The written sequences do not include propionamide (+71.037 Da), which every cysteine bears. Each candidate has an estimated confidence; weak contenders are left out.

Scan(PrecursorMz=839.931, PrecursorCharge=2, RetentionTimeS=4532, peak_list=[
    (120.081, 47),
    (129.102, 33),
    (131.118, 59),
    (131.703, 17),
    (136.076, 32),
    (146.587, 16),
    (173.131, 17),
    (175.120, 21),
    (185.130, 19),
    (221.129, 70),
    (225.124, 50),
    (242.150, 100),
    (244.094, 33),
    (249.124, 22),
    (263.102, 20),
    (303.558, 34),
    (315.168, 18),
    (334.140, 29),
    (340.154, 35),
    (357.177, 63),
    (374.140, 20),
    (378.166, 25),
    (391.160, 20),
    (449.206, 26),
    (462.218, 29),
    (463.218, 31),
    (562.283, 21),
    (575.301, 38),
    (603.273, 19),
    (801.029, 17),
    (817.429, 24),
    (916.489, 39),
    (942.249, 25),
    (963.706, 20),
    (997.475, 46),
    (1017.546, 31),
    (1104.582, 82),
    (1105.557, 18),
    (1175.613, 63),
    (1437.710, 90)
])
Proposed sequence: LQDFASTVELLEEGK - 0.99
Formula: C74H119N17O27 | Theoretical neutral mass: 1677.8461 Da | Explained intensity: 54% | Bond coverage: 8 of 14 | From protein: Myosin-11 (MYH11, A0A3Q1LWN6) | Position in protein: 1387-1401 | Protein's organism: Bos taurus | Observed mass: 1677.847 Da | Stretches of unproven order: L1-Q2, T7-V8, E9-L10, E12-K15
Annotated peaks: 120.08 -> Imm-F, 129.10 -> y1-H2O, 225.12 -> b2-NH3, 242.15 -> b2, 244.09 -> internal QD, 263.10 -> internal DF, 315.17 -> y3-H2O, 334.14 -> internal DFA, 357.18 -> b3, 391.16 -> internal QDF, 462.22 -> y4, 575.30 -> y5, 817.43 -> y7, 1017.55 -> y9, 1104.58 -> y10, 1175.61 -> y11, 1437.71 -> y13

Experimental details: Biological source: Bos taurus. Sample conditions: strain: German Holstein; material: kidney cortex and medulla; medium: total mixed ration, 15% crude protein. Digestion enzyme: trypsin. What were the spectra measured on? Q Exactive HF.